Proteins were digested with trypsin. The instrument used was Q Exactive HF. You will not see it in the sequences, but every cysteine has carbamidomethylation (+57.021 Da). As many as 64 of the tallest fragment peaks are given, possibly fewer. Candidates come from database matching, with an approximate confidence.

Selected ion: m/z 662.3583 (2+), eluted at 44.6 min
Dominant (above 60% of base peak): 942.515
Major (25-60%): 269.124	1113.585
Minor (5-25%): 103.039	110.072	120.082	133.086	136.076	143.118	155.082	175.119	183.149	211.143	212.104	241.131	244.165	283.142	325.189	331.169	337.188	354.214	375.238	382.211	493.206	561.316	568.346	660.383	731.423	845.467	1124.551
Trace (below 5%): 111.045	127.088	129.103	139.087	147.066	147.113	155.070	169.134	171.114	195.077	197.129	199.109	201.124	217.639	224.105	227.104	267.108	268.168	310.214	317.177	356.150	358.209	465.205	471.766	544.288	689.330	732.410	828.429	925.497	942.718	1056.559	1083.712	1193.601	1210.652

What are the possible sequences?
  LPGNPNAVWTVR: probable, 90%

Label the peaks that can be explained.
* 127.088 = int(PG-CO)
* 143.118 = int(AV-CO)
* 155.082 = int(PG)
* 171.114 = int(AV)
* 175.119 = y1
* 183.149 = a2
* 201.124 = int(TV)
* 211.143 = b2
* 212.104 = int(NP)
* 268.168 = b3
* 269.124 = int(PGN)
* 283.142 = int(PNA)
* 354.214 = a4
* 358.209 = y3-NH3
* 375.238 = y3
* 382.211 = b4
* 471.766 = y8^2
* 544.288 = y4-NH3
* 561.316 = y4
* 660.383 = y5
* 731.423 = y6
* 828.429 = y7-NH3
* 845.467 = y7
* 925.497 = y8-NH3
* 942.515 = y8
* 1056.559 = y9
* 1113.585 = y10
* 1193.601 = y11-NH3
* 1210.652 = y11

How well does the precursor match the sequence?
Error -5.6 ppm vs. calculated m/z 662.3620.